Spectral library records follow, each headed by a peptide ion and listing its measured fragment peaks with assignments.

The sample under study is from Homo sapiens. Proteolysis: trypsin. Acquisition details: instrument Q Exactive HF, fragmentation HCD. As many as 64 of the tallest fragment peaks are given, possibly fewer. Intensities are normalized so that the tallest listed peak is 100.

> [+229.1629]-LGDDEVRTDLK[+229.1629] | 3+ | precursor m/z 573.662
112.0872 6 imm R-17
115.0868 8
173.1496 7
176.1595 6
186.1528 6
188.1595 9
209.5518 8
230.1701 100 intact tag
230.1765 32
239.1503 8
241.0816 5
315.2589 13 a1
343.2538 19 b1
376.2756 43 y1
384.2963 7
388.2463 8
400.2759 5 b2
422.7577 5 y5-17^2
472.2518 6 internal VRTD
472.2959 5 y6-17^2
480.8051 33 y6^2
489.3596 52 y2
515.3027 22 b3
517.2880 13
536.3227 4 y7-18^2
545.3268 13 y7^2
558.3447 5
560.3968 14
564.3867 5
582.3966 15
587.3235 16
601.2937 6
603.3424 7
604.3867 12 y3
615.8112 15 b9^2
630.3294 59 b4
646.3292 20
658.3611 9
681.8615 5
688.8627 6 y10^2
705.4342 20 y4
716.3212 6
731.3765 14 a5
747.3770 5
759.3717 36 b5
771.4450 5
772.9129 6
775.3711 18
780.9236 7
781.4248 15
803.4781 7
844.5099 8 y5-17
846.4075 6
858.4419 6 b6
987.6415 6
988.5879 6
988.6465 6
989.5874 9
991.5932 6
992.5949 10
1032.4702 7
1402.7189 5
1404.7139 8
1410.7317 5
Certainty: confident, 99%